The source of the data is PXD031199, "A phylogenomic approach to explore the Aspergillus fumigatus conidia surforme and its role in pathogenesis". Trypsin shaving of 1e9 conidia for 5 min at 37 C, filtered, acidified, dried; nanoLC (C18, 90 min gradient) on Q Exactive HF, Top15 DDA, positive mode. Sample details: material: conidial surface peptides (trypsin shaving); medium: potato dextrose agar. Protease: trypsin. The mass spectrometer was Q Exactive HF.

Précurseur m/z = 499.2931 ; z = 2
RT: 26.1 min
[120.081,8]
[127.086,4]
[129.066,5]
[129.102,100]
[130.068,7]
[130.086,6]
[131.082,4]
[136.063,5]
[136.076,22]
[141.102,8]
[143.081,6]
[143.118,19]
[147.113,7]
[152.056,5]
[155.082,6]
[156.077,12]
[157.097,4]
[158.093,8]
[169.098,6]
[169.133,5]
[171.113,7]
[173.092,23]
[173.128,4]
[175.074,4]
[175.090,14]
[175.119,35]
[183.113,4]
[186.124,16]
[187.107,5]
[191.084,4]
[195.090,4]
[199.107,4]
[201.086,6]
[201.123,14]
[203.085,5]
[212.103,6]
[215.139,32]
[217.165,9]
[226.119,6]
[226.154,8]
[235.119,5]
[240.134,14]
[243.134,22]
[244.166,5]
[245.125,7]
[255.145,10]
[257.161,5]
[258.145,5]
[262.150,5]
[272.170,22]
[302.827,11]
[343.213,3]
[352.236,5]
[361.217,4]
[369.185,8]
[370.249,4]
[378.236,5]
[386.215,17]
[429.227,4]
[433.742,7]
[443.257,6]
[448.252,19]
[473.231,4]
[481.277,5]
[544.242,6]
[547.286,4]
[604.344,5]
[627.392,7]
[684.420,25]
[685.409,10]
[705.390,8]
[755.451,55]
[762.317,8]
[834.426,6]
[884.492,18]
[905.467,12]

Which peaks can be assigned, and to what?
ion	m/z
y1 +R	175.12
y2 +P	272.17
y3 +N	386.22
y5 +KI	627.39
y6 +G	684.42
y7 +A	755.45
y8 +E	884.49
b2 +IE	243.13
y1-NH3	158.09
y2-NH3	255.15
y3-NH3	369.19
y8-H2O++	433.74
b5-H2O	481.28
a2	215.14
internal-AGK	257.16

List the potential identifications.
IEAGKINPR, high, 99%

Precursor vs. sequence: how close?
m/z (calc) = 499.2931; error = 0.0 ppm.

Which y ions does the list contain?
y1, y2, y3, y5, y6, y7 and y8.